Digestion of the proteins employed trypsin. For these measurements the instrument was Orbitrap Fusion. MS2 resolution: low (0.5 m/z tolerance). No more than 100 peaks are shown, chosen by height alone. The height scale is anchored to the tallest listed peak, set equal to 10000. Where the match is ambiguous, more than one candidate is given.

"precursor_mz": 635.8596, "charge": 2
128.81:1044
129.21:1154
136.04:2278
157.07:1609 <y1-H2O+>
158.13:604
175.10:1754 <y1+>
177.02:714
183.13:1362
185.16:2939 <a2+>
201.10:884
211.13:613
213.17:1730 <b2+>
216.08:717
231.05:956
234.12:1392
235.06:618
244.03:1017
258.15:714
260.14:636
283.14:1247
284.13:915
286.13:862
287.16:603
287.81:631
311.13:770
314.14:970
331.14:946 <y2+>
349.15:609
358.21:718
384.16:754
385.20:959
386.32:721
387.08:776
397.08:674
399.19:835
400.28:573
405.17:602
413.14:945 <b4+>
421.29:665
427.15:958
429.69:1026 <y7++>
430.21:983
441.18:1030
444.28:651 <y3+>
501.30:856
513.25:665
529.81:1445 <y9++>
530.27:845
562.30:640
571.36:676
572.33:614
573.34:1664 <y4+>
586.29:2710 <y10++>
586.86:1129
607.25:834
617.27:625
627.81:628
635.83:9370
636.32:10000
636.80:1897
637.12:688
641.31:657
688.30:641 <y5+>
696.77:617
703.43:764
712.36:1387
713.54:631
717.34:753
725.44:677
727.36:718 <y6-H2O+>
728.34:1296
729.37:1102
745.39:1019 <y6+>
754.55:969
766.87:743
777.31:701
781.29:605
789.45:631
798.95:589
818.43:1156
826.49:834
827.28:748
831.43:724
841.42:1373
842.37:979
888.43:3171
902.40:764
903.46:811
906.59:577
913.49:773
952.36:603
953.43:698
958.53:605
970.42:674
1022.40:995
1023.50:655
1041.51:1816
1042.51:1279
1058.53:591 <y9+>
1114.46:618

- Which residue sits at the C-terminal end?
  R (arginine).

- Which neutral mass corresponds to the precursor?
  1269.705 Da, found by subtracting 1.00728 from the m/z and multiplying the difference by 2.

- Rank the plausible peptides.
  VLAELGDELRR
How sure: almost certain

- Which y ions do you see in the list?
  y1, y2, y3, y4, y5, y6, y7, y9 and y10.